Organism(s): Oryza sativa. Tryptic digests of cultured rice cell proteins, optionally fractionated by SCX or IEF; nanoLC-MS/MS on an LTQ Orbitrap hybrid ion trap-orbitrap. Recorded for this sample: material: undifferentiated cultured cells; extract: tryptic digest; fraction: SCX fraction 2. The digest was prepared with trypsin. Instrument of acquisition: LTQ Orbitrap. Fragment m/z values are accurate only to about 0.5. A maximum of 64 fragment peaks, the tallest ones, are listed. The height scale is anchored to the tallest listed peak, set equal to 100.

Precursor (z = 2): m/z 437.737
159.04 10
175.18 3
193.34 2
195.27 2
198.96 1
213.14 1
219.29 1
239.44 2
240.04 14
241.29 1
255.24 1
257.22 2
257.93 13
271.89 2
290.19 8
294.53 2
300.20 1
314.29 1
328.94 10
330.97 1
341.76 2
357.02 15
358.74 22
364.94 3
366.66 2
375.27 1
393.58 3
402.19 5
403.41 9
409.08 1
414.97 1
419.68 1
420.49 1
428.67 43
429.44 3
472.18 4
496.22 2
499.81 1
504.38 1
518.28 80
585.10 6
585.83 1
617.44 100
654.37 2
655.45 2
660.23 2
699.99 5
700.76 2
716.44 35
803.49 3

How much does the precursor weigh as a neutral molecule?
873.459 Da, obtained as 2 × (m/z − 1.00728).

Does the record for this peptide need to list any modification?
No, there is none to report.

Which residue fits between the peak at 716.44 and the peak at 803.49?
The residue mass of serine (S) is 87.03, which matches the gap of 87.05.

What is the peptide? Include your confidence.
ASVVDLDR
Confidence: secure
Alternatives: none in contention

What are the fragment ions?
175.18 is y1, 290.19 is y2, 403.41 is y3, 518.28 is y4, 617.44 is y5, 716.44 is y6, 358.74 is y6²⁺, 803.49 is y7, 402.19 is y7²⁺, 159.04 is b2, 257.93 is b3, 357.02 is b4, 472.18 is b5, 585.10 is b6, 240.04 is b3-H2O, 428.67 is prec-H2O²⁺